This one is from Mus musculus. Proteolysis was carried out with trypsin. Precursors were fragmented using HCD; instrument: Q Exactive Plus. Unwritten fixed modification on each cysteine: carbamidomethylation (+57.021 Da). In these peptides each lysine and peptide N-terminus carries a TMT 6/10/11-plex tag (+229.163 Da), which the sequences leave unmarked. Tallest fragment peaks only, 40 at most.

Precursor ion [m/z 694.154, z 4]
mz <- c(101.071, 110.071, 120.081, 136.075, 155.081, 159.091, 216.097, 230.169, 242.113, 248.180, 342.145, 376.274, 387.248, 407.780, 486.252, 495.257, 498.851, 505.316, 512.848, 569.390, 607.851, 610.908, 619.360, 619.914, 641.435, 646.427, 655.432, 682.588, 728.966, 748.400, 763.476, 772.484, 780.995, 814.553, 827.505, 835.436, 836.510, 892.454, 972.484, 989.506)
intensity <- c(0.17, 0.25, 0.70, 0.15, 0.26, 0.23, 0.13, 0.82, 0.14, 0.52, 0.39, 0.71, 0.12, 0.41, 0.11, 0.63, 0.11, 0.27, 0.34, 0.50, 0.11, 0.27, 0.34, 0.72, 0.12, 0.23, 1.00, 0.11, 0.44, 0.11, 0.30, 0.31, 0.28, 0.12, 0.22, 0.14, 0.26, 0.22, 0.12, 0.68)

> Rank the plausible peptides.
{"NIKPLLTAFSQLPGSENEK": "99%"}

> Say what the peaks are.
* 655.43 = b8²⁺
* 230.17 = cleaved tag
* 619.91 = b7²⁺
* 376.27 = y1
* 120.08 = F immonium
* 989.51 = y7
* 495.26 = y7²⁺
* 569.39 = b6²⁺
* 728.97 = b9²⁺
* 407.78 = b3²⁺
* 619.36 = y3
* 512.85 = b5²⁺
* 772.48 = b10²⁺
* 763.48 = b10-H2O²⁺
* 610.91 = b7-H2O²⁺
* 505.32 = y2
* 155.08 = internal PG
* 836.51 = b11²⁺
* 646.43 = b8-H2O²⁺
* 827.51 = b11-H2O²⁺
* 892.45 = y6
* 101.07 = Q immonium
* 242.11 = internal PGS
* 835.44 = y5
* 216.10 = internal SQ
* 814.55 = b3
* 972.48 = y7-NH3
* 748.40 = y4
* 486.25 = y7-H2O²⁺

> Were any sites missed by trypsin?
Zero.

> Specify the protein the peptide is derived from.
THO complex subunit 1 (Thoc1, Q8R3N6), residues 29 to 47.

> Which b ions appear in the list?
b3, b5, b6, b7, b8, b9, b10 and b11.